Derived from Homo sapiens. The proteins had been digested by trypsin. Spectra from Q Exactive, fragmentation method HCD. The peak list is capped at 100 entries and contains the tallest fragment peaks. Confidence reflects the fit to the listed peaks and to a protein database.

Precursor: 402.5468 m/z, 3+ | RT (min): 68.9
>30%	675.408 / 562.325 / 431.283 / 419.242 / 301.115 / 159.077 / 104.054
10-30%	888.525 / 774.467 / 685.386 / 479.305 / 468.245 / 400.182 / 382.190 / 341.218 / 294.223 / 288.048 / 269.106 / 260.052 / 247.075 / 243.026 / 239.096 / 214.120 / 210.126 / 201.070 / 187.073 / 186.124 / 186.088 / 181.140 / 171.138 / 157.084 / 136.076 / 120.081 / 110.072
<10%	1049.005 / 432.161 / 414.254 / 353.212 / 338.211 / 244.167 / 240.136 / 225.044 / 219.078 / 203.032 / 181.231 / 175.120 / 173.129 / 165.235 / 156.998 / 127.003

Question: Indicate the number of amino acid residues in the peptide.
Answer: 10 residues long.

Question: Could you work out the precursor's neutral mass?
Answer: A neutral mass of 1204.619 Da follows from (m/z − 1.00728) × 3.

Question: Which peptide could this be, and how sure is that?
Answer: MDANVLMHLR(+6), probability 0.99

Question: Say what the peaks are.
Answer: imm M (104.05); imm H (110.07); DA-28 internal (159.08); y1 (181.14); AN internal (186.09); NV-28 internal (186.12); DA internal (187.07); NV internal (214.12); a2 (219.08); b2 (247.08); MH internal (269.11); y2 (294.22); DAN internal (301.12); y5(2+) (338.21); LMH internal (382.19); DANV internal (400.18); y3-17 (414.25); y3 (431.28); b4 (432.16); y4 (562.33); y5 (675.41); y6 (774.47); y7 (888.53)